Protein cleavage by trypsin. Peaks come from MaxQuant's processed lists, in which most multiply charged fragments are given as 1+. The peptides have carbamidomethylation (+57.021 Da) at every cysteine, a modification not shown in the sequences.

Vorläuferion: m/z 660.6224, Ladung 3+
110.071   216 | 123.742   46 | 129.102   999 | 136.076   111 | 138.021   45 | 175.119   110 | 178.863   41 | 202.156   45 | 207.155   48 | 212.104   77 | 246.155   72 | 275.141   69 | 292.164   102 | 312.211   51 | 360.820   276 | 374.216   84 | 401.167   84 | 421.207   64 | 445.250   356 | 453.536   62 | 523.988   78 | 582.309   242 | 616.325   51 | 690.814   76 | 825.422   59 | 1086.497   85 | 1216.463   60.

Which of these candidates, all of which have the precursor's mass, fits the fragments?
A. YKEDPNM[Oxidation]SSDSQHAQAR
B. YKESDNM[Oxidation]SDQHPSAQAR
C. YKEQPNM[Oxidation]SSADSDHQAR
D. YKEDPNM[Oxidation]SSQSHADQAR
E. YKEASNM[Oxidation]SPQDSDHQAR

A (YKEDPNM[Oxidation]SSDSQHAQAR).

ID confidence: very high
Interpreted peaks:
y1 175.119
y2 246.155
y3 374.216
y4 445.250
y5 582.309
y10 1086.497
b2 292.164
b3 421.207
b2-NH3 275.141
internal PN 212.104
immonium H 110.071
immonium Y 136.076